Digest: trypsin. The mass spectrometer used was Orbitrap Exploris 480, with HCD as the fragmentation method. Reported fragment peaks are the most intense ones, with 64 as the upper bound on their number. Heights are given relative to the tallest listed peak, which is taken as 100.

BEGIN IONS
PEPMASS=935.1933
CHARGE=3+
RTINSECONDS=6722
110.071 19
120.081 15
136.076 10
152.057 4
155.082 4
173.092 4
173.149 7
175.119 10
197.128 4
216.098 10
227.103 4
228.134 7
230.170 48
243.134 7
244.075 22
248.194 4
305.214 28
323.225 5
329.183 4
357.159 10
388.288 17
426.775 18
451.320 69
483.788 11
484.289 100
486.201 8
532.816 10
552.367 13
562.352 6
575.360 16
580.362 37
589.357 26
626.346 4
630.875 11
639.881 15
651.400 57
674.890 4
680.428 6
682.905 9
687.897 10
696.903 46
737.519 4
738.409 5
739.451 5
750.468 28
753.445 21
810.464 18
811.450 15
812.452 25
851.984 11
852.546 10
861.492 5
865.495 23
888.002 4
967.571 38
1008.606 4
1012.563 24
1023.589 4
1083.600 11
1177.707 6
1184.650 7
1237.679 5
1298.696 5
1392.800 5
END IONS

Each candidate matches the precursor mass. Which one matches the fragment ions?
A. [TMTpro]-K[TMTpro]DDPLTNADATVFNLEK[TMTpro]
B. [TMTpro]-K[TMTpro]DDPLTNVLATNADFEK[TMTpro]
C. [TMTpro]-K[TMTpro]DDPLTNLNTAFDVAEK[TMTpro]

C fits best.

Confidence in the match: 0.99
Explained peaks: {"y1": 451.320, "y2": 580.362, "y3": 651.400, "y4": 750.468, "y5": 865.495, "y6": 1012.563, "y7": 1083.600, "y8": 1184.650, "y9": 1298.696, "b1": 737.519, "b2": 852.546, "b2++": 426.775, "b3": 967.571, "b3++": 484.289, "b4++": 532.816, "b5": 1177.707, "b5++": 589.357, "b6++": 639.881, "b7": 1392.800, "b7++": 696.903, "b8++": 753.445, "b9++": 810.464, "y2-H2O": 562.352, "b6-H2O++": 630.875, "b7-H2O++": 687.897, "b10-H2O++": 851.984, "b11-NH3++": 888.002, "int(TA-H2O)": 155.082, "int(TA)": 173.092, "int(TN)": 216.098, "int(NL)": 228.134, "int(LTN)": 329.183, "imm F": 120.081, "intact tag": 305.214}